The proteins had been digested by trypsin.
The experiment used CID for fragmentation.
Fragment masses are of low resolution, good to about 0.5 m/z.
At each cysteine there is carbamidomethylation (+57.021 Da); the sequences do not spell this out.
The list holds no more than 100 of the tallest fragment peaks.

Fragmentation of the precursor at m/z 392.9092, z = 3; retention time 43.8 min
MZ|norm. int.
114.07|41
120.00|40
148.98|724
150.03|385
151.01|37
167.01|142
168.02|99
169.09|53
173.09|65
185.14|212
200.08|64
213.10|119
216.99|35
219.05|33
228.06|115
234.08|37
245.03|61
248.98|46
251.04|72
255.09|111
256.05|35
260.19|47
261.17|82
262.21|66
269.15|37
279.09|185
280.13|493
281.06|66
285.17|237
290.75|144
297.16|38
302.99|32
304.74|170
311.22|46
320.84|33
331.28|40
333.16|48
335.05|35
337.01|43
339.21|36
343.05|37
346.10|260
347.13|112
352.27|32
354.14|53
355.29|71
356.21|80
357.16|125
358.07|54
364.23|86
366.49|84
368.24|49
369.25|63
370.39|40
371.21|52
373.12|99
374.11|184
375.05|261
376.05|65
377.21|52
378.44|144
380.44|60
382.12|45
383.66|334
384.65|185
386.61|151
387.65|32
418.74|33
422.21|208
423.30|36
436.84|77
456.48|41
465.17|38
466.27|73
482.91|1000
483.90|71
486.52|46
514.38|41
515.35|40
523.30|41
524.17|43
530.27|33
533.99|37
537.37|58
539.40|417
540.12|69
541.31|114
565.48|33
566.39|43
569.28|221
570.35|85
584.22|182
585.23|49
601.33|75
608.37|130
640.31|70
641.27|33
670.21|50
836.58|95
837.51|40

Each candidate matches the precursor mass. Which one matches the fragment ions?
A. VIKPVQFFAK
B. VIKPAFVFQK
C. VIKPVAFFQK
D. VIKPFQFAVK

Selected: C, VIKPVAFFQK.

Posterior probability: 99%
Marked peaks: 120.00 imm(F); 185.14 a2; 213.10 b2; 285.17 y4^2; 304.74 b6^2; 378.44 b7^2; 422.21 y3; 423.30 y3 13C; 482.91 y8^2; 537.37 b5; 539.40 y9^2; 569.28 y4; 570.35 y4 13C; 608.37 b6; 640.31 y5; 641.27 y5 13C; 836.58 y7; 837.51 y7 13C